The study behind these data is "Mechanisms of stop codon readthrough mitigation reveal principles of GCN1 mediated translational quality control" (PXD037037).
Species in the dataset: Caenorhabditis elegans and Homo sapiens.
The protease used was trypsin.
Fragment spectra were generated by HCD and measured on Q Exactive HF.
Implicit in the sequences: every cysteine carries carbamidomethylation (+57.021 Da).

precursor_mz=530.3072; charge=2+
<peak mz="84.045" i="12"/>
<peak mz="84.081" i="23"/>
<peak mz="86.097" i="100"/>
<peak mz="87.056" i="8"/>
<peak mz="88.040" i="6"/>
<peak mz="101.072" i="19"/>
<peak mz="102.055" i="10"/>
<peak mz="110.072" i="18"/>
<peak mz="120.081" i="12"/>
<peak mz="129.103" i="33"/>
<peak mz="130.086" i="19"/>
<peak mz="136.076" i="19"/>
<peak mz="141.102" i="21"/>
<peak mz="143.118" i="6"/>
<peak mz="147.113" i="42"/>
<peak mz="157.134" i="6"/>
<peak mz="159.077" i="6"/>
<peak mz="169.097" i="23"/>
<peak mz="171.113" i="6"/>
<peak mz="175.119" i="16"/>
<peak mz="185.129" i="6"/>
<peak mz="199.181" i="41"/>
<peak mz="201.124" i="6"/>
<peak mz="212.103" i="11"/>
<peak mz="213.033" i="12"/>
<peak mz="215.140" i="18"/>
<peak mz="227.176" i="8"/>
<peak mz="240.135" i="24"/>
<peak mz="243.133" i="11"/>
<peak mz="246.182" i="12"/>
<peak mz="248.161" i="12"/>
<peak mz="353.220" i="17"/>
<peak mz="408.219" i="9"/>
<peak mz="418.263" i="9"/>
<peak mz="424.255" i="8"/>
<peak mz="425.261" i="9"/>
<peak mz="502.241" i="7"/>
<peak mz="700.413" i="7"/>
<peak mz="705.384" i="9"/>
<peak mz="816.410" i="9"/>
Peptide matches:
  LIQTADGITK (99%)
Elemental formula: C46H82N12O16
Precursor mass error: +2.5 ppm
Share of listed intensity explained: 54%
Cleavages seen: 5 of 9
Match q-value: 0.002
From protein: Conserved oligomeric Golgi complex subunit 5 (cogc-5, P91151)
Location: 417-426
Precursor neutral mass: 1058.600 Da
Order not shown by the fragments: T4-D6, G7-I8
Labelled peaks:
| m/z | ion |
|---|---|
| 84.05 | immonium Q-NH3 |
| 84.08 | immonium K-NH3 |
| 86.10 | immonium L/I |
| 88.04 | immonium D |
| 101.07 | immonium Q |
| 129.10 | y1-H2O |
| 130.09 | y1-NH3 |
| 147.11 | y1 |
| 199.18 | a2 |
| 227.18 | b2 |
| 248.16 | y2 |
| 408.22 | y8-H2O 2+ |
| 418.26 | y4 |
| 705.38 | y7 |
| 816.41 | y8-NH3 |